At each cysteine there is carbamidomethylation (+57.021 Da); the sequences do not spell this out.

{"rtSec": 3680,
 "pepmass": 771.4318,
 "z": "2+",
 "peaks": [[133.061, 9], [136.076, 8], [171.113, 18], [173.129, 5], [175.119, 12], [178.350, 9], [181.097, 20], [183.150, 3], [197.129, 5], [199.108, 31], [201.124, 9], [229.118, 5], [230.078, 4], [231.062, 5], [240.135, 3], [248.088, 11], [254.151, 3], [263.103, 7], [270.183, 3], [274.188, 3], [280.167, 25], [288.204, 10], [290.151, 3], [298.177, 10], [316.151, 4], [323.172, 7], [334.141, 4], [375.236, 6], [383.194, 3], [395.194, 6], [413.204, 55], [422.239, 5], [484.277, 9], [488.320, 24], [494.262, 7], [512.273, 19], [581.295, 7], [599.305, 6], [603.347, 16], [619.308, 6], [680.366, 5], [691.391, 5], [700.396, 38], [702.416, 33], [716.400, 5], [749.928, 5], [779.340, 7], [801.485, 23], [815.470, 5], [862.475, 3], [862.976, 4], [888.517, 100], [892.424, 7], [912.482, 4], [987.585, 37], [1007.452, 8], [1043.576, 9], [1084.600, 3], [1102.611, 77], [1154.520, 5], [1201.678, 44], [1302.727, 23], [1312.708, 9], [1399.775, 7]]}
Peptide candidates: {"[+43.0058]-VPTVDVSVVDLTVR": "85%"}
Elemental formula: C67H116N18O23 | Precursor mass error: +1.9 ppm | Intensity explained: 77% | Bonds covered: 13 of 13 | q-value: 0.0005 | Precursor neutral mass: 1540.849 Da
Assigned peaks:
m/z 171.113: PT-CO internal
m/z 173.129: TV-CO internal
m/z 175.119: y1
m/z 181.097: PT-H2O internal
m/z 199.108: PT internal
m/z 201.124: TV internal
m/z 229.118: DL internal
m/z 240.135: b2
m/z 274.188: y2
m/z 280.167: PTV-H2O internal
m/z 298.177: PTV internal
m/z 316.151: TVD internal
m/z 323.172: b3-H2O
m/z 375.236: y3
m/z 413.204: PTVD internal
m/z 422.239: b4-H2O
m/z 488.320: y4
m/z 512.273: PTVDV internal
m/z 599.305: PTVDVS internal
m/z 603.347: y5
m/z 691.391: y13-H2O^2
m/z 700.396: y13^2
m/z 702.416: y6
m/z 801.485: y7
m/z 888.517: y8
m/z 987.585: y9
m/z 1084.600: y10-H2O
m/z 1102.611: y10
m/z 1201.678: y11
m/z 1302.727: y12
m/z 1399.775: y13

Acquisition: This one is from Arabidopsis thaliana. Total protein from 11-day-old whole seedlings, chloroform-methanol precipitation, urea lysis, DTT/iodoacetamide, overnight tryptic digestion, C18 desalting; label-free LC-MS/MS on an Orbitrap Fusion Lumos. Conditions of this sample: material: whole seedlings; time: 11 days old. Proteins were proteolysed with trypsin. Instrument: Orbitrap Fusion Lumos, HCD.